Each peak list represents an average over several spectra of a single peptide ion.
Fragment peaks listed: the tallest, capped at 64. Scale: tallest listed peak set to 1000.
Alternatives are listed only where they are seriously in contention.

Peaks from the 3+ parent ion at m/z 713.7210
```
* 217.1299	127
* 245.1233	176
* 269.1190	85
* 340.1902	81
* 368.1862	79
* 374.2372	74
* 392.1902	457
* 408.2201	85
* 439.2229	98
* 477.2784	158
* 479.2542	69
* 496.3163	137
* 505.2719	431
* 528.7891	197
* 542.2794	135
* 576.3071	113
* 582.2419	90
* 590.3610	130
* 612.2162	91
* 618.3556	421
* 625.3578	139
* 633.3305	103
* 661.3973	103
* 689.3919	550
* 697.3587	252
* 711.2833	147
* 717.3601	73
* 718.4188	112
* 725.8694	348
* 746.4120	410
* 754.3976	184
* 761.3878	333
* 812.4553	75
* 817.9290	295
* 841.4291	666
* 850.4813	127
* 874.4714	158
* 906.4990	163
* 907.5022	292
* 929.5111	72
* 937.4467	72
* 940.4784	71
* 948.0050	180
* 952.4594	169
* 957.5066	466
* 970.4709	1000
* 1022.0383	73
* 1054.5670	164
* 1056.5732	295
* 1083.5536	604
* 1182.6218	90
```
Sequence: PFFLLAGPNVIESEEHVLK
Confidence: very strong, 99%
PTMs: none
Theoretical neutral mass: 2138.1412 Da
Intensity explained: 82%
Bonds covered: 13 of 18
Order taken from the database: P1-F2, P8-N9, H16-K19
Marked peaks: y4 at 496.3163 | y5 at 625.3578 | y6 at 754.3976 | y7 at 841.4291 | y8 at 970.4709 | y9 at 1083.5536 | y9 2+ at 542.2794 | y10 at 1182.6218 | y12 2+ at 697.3587 | y13 2+ at 725.8694 | y14 2+ at 761.3878 | y15 2+ at 817.9290 | y16 2+ at 874.4714 | y17 2+ at 948.0050 | b2 at 245.1233 | b3 at 392.1902 | b4 at 505.2719 | b5 at 618.3556 | b6 at 689.3919 | b7 at 746.4120 | b9 at 957.5066 | b10 at 1056.5732 | y8-H2O at 952.4594 | y13-NH3 2+ at 717.3601 | a2 at 217.1299 | a4 at 477.2784 | a5 at 590.3610 | a6 at 661.3973 | a7 at 718.4188 | a9 at 929.5111 | GPN internal at 269.1190 | GPNV internal at 368.1862 | FLL internal at 374.2372 | FFL internal at 408.2201 | EHVL internal at 479.2542

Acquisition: Sample origin: Zea mays. Which fragmentation method? CID.